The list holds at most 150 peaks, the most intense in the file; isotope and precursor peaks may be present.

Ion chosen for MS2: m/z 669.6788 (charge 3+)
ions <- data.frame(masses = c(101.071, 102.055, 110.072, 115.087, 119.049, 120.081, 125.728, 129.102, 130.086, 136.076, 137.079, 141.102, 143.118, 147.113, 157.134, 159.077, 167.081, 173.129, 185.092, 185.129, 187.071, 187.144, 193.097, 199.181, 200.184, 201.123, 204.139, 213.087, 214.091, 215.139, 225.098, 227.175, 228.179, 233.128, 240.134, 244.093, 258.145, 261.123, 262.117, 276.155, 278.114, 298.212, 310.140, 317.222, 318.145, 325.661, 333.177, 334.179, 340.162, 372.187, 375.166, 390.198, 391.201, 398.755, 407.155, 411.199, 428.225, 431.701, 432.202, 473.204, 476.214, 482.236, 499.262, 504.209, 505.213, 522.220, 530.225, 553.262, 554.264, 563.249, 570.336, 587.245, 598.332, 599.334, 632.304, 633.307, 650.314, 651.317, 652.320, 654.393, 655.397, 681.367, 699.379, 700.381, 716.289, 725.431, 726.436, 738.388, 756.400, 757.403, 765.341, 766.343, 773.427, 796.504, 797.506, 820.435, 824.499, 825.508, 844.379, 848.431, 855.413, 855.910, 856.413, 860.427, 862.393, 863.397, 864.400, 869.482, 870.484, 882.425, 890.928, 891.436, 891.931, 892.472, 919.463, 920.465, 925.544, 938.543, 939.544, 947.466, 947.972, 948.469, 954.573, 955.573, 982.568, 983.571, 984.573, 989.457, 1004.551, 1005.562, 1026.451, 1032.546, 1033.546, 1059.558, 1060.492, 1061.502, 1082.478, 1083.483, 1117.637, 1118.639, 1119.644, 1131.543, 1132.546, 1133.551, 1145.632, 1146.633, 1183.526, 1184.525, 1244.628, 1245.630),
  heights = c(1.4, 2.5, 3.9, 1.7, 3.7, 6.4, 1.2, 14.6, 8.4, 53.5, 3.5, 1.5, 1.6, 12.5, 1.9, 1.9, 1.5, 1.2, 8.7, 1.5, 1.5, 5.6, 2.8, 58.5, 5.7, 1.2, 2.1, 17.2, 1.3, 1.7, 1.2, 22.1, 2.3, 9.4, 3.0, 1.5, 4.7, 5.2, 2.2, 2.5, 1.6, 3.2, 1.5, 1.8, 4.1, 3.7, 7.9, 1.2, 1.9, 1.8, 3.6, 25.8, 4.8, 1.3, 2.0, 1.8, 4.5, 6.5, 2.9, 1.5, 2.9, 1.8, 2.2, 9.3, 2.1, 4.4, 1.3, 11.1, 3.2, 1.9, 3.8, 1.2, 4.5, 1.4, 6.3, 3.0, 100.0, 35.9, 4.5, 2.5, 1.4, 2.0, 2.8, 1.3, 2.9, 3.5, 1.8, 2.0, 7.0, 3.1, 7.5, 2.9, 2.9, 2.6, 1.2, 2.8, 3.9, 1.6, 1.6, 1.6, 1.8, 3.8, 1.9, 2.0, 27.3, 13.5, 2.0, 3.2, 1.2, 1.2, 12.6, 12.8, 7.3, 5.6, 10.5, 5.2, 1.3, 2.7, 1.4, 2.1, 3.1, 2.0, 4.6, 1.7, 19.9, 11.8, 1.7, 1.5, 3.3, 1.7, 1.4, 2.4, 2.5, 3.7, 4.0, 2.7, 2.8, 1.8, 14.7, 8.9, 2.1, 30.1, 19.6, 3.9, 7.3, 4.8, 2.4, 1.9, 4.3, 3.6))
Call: LLAAERAVTGYPDPYGGEK
Posterior probability: 99%
Modified residues: none | Molecular formula: C90H139N23O29 | Theoretical neutral mass: 2006.0109 Da | Precursor error: +1.8 ppm | Cleavages seen: 16 of 18 | Protein: Epiplakin (Eppk1, Q8R0W0) | Protein positions: 119-137 | Protein's organism: Mus musculus | Neutral mass: 2006.015 Da | Stretches of unproven order: A4-R6
Fragment ions: 102.055 -> imm(E) | 129.102 -> y1-H2O+ | 130.086 -> y1-NH3+ | 136.076 -> imm(Y) | 137.079 -> imm(Y) isotope | 147.113 -> y1+ | 157.134 -> internal LA-CO | 159.077 -> internal TG | 173.129 -> internal VT-CO | 185.092 -> internal PD-CO | 185.129 -> internal LA | 187.071 -> internal GE | 199.181 -> a2+ | 200.184 -> a2+ isotope | 201.123 -> internal VT | 213.087 -> internal PD | 214.091 -> internal PD isotope | 227.175 -> b2+ | 228.179 -> b2+ isotope | 233.128 -> internal YP-CO | 244.093 -> internal GGE | 258.145 -> y2-H2O+ | 261.123 -> internal YP | 276.155 -> y2+ | 278.114 -> internal YGG | 298.212 -> b3+ | 310.140 -> internal PDP | 318.145 -> internal GYP | 325.661 -> y6++ | 333.177 -> y3+ | 334.179 -> y3+ isotope | 372.187 -> y4-H2O+ | 375.166 -> internal PYGG | 390.198 -> y4+ | 391.201 -> y4+ isotope | 407.155 -> internal YGGE | 428.225 -> internal AAER | 431.701 -> y8++ | 432.202 -> y8++ isotope | 473.204 -> internal YPDP | 504.209 -> internal PYGGE | 505.213 -> internal PYGGE isotope | 530.225 -> internal PDPYG | 553.262 -> y5+ | 554.264 -> y5+ isotope | 587.245 -> internal PDPYGG | 632.304 -> y6-H2O+ | 633.307 -> y6-H2O+ isotope | 650.314 -> y6+ | 651.317 -> y6+ isotope | 652.320 -> y6+ 2nd isotope | 654.393 -> b6+ | 655.397 -> b6+ isotope | 725.431 -> b7+ | 726.436 -> b7+ isotope | 765.341 -> y7+ | 766.343 -> y7+ isotope | 796.504 -> a8+ | 797.506 -> a8+ isotope | 824.499 -> b8+ | 825.508 -> b8+ isotope | 844.379 -> y8-H2O+ | 855.413 -> y16++ | 862.393 -> y8+ | 863.397 -> y8+ isotope | 864.400 -> y8+ 2nd isotope | 890.928 -> y17++ | 891.436 -> y17++ isotope | 891.931 -> y17++ 2nd isotope | 925.544 -> b9+ | 947.466 -> y18++ | 947.972 -> y18++ isotope | 948.469 -> y18++ 2nd isotope | 954.573 -> a10+ | 955.573 -> a10+ isotope | 982.568 -> b10+ | 983.571 -> b10+ isotope | 984.573 -> b10+ 2nd isotope | 1082.478 -> y10+ | 1083.483 -> y10+ isotope | 1117.637 -> a11+ | 1118.639 -> a11+ isotope | 1119.644 -> a11+ 2nd isotope | 1145.632 -> b11+ | 1146.633 -> b11+ isotope | 1183.526 -> y11+ | 1184.525 -> y11+ isotope

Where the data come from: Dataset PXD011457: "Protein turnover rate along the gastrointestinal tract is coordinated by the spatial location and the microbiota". Sampled organism(s): Mus musculus. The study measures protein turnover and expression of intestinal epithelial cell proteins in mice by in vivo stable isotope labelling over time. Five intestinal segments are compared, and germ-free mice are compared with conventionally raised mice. Experimental condition: fraction: SAX fraction pH 3. The protease here was trypsin. Precursors were fragmented using HCD.